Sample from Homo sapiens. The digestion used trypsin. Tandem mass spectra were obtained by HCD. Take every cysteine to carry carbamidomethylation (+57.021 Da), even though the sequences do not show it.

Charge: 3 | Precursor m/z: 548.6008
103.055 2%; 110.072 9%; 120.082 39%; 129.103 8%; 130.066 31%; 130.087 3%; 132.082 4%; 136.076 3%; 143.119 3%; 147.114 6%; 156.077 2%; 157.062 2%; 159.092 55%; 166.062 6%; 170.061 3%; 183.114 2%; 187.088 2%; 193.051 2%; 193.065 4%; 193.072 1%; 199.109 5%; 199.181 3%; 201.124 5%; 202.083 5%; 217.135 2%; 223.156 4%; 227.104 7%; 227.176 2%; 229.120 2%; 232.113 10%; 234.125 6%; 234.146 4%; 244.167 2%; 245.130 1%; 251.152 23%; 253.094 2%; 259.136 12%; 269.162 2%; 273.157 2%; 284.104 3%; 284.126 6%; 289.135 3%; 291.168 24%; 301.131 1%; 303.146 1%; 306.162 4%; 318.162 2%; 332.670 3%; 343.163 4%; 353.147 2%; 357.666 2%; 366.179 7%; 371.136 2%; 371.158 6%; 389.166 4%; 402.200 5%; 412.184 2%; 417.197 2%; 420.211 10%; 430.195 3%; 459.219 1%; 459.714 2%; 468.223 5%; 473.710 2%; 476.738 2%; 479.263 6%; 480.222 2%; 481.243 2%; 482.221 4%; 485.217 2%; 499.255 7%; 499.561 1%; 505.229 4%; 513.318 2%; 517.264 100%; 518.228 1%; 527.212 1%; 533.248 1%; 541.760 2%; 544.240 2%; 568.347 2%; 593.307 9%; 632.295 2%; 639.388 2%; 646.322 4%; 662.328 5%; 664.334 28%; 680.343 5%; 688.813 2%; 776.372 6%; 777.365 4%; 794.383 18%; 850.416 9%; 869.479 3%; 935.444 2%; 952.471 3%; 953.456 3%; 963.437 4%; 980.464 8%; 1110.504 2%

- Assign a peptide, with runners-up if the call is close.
  #1 LHN(deam)LNSNWFPEGSK [0.99]

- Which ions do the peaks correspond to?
  110.072 H immonium; 120.082 F immonium; 129.103 y1-H2O; 130.087 y1-NH3; 147.114 y1; 159.092 W immonium; 199.109 internal PE-CO; 201.124 internal N(deam)L-CO; 202.083 internal NS; 217.135 internal FP-CO; 223.156 a2; 227.104 internal PE; 229.120 internal N(deam)L; 234.146 y2; 245.130 internal FP; 251.152 b2; 253.094 internal HN(deam); 259.136 y5²⁺; 273.157 y3-H2O; 284.126 internal PEG; 291.168 y3; 301.131 internal NW; 332.670 y6²⁺; 343.163 internal N(deam)LN; 366.179 b3; 371.158 internal PEGS; 402.200 y4-H2O; 417.197 y7-NH3²⁺; 420.211 y4; 430.195 internal N(deam)LNS; 479.263 b4; 480.222 internal HN(deam)LN; 482.221 b8-NH3²⁺; 499.255 y5-H2O; 517.264 y5; 593.307 b5; 646.322 y6-H2O; 662.328 b6-H2O; 664.334 y6; 680.343 b6; 688.813 y12-NH3²⁺; 776.372 b7-H2O; 794.383 b7; 850.416 y7; 952.471 a8; 963.437 b8-NH3; 980.464 b8; 1110.504 b9-NH3

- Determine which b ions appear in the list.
  b2, b3, b4, b5, b6, b7 and b8.

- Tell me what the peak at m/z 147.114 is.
  The m/z 147.114 peak is y1, meaning the last residue (K), charge 1+.